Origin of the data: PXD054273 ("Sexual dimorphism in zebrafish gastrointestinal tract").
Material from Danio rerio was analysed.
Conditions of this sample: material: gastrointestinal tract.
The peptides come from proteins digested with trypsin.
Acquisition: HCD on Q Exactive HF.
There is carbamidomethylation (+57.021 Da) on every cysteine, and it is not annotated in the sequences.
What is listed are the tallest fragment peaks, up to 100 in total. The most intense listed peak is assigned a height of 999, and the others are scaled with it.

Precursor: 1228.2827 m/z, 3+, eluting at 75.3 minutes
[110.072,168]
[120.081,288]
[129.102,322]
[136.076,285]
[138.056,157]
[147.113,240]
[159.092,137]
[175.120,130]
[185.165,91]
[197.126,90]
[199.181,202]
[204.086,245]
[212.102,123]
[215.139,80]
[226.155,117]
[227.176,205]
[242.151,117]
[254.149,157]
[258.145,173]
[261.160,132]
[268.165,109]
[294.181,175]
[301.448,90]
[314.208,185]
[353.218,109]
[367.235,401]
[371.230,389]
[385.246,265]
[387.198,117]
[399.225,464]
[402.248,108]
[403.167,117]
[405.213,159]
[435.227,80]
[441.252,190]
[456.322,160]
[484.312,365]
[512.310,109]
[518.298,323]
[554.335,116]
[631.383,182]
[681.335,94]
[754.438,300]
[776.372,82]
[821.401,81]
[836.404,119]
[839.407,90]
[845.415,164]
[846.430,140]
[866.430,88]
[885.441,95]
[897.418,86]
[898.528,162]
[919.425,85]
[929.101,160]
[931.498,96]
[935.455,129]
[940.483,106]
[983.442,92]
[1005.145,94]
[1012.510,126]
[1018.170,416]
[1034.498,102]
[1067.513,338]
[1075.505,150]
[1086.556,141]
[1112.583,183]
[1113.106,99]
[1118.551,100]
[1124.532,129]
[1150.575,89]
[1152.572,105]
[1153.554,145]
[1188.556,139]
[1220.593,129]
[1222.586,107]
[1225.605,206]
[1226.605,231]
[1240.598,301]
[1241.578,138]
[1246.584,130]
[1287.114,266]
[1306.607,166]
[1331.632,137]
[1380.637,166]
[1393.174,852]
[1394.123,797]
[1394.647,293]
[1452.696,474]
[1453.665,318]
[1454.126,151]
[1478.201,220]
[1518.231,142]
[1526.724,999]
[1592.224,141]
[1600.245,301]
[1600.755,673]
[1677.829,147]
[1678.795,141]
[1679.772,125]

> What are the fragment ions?
147.113: y1, 294.181: y2, 441.252: y3, 554.335: y4, 754.438: y6, 1240.598: y10, 1452.696: y12, 1677.829: y14, 839.407: y14²⁺, 919.425: y15²⁺, 1287.114: y22²⁺, 1393.174: y24²⁺, 1478.201: y26²⁺, 1526.724: y27²⁺, 1600.245: y28²⁺, 227.176: b2, 314.208: b3, 385.246: b4, 484.312: b5, 631.383: b6, 898.528: b9, 129.102: y1-H2O, 1518.231: y27-NH3²⁺, 367.235: b4-H2O, 199.181: a2, 1222.586: parent-NH3³⁺, 242.151: internal-AAV, 258.145: internal-SAV, 268.165: internal-PGI, 371.230: internal-ISAV, 405.213: internal-SAVF, 110.072: imm. H, 120.081: imm. F, 1600.755: y28²⁺ iso1

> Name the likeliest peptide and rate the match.
LISAVFPGIPDHLDAAVECPKPDCPNDTVIFFK - 0.99

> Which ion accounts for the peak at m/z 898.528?
m/z 898.528 is b9: the first 9 residues (LISAVFPGI), charge 1+.

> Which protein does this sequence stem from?
Hemopexin (hpx, Q6PHG2), residues 143 to 175.

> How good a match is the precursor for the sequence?
The computed m/z is 1228.2810; the error is therefore +1.4 ppm.